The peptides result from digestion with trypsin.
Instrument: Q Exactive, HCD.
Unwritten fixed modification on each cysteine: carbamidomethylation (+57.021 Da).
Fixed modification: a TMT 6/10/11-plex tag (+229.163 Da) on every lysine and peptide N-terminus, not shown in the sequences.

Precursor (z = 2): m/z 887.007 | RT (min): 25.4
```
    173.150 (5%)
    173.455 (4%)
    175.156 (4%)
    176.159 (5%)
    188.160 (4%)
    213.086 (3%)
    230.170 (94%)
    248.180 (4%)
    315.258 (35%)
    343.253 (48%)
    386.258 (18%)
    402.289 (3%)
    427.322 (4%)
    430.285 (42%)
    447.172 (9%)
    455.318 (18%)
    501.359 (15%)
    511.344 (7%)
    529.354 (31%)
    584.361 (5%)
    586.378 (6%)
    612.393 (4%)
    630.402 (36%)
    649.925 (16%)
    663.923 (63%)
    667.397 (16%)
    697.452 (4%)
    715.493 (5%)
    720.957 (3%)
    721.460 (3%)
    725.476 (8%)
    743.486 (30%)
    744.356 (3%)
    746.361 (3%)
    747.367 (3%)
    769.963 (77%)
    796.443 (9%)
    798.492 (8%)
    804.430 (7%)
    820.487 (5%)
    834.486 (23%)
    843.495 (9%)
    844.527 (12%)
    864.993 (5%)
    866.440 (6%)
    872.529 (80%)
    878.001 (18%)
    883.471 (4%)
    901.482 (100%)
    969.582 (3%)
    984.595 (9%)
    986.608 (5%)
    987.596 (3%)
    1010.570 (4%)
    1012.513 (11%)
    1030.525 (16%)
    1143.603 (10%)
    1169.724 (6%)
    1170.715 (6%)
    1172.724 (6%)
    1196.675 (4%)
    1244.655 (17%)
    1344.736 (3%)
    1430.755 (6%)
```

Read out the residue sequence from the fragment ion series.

Since the precursor at m/z 887.007 has charge 2+, its neutral mass is 1771.999 Da.

y ladder (C-terminus first), start = water + proton (19.018):
y? 447.172: +428.154 = a gap, not read here
y? 804.430: +357.258 = K(+229.16)
y? 901.482: +97.052 = P
y? 1030.525: +129.043 = E
y? 1143.603: +113.078 = L/I
y? 1244.655: +101.052 = T
y? 1430.755: +186.100 = a gap that may be S + V (this step gives no order)
From the last y ion up to MH+: 342.25 = L/I with the terminal +229.16

From a start of one proton (1.007), the b ions read from the N-terminal end:
b1 343.253: +342.246 = L/I with the terminal +229.16
b2 430.285: +87.032 = S
b3 529.354: +99.069 = V
b4 630.402: +101.048 = T
b5 743.486: +113.084 = L/I
b6 872.529: +129.043 = E
b7 969.582: +97.053 = P

Sequence with mass gaps: LSVTLEPK(428.154 Da). Leu and Ile weigh the same, so both are written L.

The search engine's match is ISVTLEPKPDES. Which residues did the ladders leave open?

The gap of 428.154 is PDES, calculated 428.154.
Total: 1771.997 Da calculated, 1771.999 Da from the precursor.

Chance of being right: 99%
Peak assignments:
447.17: y4
804.43: y5
901.48: y6
1030.53: y7
1143.60: y8
1244.66: y9
1430.76: y11
343.25: b1
430.29: b2
529.35: b3
630.40: b4
743.49: b5
872.53: b6
969.58: b7
663.92: b8²⁺
769.96: b10²⁺
834.49: b11²⁺
883.47: y6-H2O
1012.51: y7-H2O
511.34: b3-H2O
612.39: b4-H2O
725.48: b5-H2O
315.26: a1
402.29: a2
501.36: a3
715.49: a5
878.00: p-H2O²⁺
213.09: internal PD
427.32: internal PK-CO
455.32: internal PK
584.36: internal EPK
667.40: internal PKPD
796.44: internal PKPDE
230.17: whole tag